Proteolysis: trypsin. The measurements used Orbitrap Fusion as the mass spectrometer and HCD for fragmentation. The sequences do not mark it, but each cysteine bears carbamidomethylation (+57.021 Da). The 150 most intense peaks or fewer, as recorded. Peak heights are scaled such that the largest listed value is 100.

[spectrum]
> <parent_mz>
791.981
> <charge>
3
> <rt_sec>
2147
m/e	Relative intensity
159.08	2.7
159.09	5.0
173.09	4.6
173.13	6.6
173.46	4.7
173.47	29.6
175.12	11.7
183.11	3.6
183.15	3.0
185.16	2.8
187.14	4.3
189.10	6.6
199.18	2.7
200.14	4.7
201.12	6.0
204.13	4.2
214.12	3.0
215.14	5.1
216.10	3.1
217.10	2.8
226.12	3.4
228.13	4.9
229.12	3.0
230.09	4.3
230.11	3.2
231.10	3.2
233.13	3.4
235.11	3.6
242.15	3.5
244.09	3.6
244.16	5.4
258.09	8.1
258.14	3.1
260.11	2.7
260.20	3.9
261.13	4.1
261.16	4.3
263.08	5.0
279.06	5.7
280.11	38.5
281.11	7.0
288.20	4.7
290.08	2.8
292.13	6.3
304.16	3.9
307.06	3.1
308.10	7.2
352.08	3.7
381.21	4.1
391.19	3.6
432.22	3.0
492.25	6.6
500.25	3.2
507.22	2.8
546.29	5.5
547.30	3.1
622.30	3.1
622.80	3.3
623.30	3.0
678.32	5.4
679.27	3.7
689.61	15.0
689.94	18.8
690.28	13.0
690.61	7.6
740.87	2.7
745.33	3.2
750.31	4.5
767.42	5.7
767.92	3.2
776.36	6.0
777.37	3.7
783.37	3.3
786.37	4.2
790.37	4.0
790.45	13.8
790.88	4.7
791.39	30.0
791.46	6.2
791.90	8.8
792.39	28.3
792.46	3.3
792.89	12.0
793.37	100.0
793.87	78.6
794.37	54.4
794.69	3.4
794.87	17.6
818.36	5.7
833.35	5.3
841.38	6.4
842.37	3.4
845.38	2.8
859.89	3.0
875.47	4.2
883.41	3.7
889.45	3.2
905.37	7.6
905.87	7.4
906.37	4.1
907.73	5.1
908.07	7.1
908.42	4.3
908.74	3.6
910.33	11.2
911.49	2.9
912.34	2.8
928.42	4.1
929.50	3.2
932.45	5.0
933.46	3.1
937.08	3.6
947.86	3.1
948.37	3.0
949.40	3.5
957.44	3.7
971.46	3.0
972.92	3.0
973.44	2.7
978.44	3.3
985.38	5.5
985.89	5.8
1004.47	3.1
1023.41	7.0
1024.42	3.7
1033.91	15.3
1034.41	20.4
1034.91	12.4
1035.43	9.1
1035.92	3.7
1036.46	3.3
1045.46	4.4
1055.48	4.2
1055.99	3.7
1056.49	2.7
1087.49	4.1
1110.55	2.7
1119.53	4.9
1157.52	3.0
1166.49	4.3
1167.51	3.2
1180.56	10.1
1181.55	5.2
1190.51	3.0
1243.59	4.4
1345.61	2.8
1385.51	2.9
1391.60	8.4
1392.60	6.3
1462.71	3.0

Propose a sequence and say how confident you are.
1. CFPCGSGGCPQMGHYADRYPG (99%)

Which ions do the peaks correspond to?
{"173.09": "y2", "280.11": "a2", "281.11": "a2 isotope", "308.10": "b2", "492.25": "y4", "678.32": "y6", "689.61": "y19 3+", "689.94": "y19 3+ isotope", "690.28": "y19 3+ 2nd isotope", "690.61": "y19 3+ 3rd isotope", "833.35": "y15 2+", "841.38": "y7", "905.37": "y17 2+", "905.87": "y17 2+ isotope", "906.37": "y17 2+ 2nd isotope", "978.44": "y8", "985.38": "y18 2+", "985.89": "y18 2+ isotope", "1033.91": "y19 2+", "1034.41": "y19 2+ isotope", "1034.91": "y19 2+ 2nd isotope", "1166.49": "y10", "1167.51": "y10 isotope", "1391.60": "y12", "1392.60": "y12 isotope"}